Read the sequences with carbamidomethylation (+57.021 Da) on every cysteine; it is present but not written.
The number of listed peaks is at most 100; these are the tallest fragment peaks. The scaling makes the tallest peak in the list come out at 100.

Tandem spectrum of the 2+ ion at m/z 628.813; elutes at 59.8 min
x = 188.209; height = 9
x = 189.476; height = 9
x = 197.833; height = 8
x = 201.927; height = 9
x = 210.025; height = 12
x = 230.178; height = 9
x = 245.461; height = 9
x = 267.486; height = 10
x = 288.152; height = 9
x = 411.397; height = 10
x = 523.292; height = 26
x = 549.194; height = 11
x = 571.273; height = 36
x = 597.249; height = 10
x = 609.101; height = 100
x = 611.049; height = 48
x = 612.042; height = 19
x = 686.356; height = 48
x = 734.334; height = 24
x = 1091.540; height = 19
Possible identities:
1) VNDLEYPLFF - favoured, 80%
Observed mass: 1255.611 Da
Ions assigned:
- 523.292: y4+
- 571.273: b5+
- 686.356: y5+
- 734.334: b6+
- 1091.540: b9+

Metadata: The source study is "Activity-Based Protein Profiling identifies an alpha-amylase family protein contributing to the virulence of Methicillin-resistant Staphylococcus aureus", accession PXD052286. organism=Staphylococcus aureus. Protease used: trypsin. How were the spectra acquired? On LTQ Orbitrap, using CID.